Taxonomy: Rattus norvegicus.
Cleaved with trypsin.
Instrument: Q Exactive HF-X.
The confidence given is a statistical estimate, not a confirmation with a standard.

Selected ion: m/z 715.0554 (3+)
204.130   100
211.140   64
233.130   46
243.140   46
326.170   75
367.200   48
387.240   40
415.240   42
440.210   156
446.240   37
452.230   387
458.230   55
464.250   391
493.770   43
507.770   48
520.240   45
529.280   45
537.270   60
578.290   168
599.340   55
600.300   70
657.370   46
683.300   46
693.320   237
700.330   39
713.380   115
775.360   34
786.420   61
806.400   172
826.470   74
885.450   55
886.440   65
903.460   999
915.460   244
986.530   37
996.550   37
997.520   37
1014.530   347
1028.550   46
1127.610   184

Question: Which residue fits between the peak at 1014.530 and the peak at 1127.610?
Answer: It works out to 113.080, which fits leucine or isoleucine (L/I) (residue mass 113.084).

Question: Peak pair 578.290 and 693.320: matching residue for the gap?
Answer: It works out to 115.030, which fits aspartate (D) (residue mass 115.027).

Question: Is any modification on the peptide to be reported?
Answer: None.

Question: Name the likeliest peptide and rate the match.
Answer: MGLINKEEVLLPLDNPYGK
Match confidence: confident

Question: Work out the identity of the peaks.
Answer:
ion	m/z
y_3	367.200
y_4	464.250
y_5	578.290
y_6	693.320
y_7	806.400
y_8	903.460
y_8²⁺	452.230
b_4	415.240
b_5	529.280
b_6	657.370
b_7	786.420
b_8	915.460
b_8²⁺	458.230
b_9	1014.530
b_9²⁺	507.770
b_10	1127.610
y_4-H2O	446.240
y_8-H2O	885.450
y_8-NH3	886.440
b_9-NH3	997.520
a_4	387.240
a_9	986.530
internal PLD	326.170
internal PLDNP	537.270
internal PLDNPY	700.330

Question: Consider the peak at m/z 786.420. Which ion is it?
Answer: Peak m/z 786.420 -> b_7: the first 7 residues (MGLINKE), charge 1+.

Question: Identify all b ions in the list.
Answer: b4, b5, b6, b7, b8, b9 and b10.

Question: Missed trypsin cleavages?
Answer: The count is 1, after K6.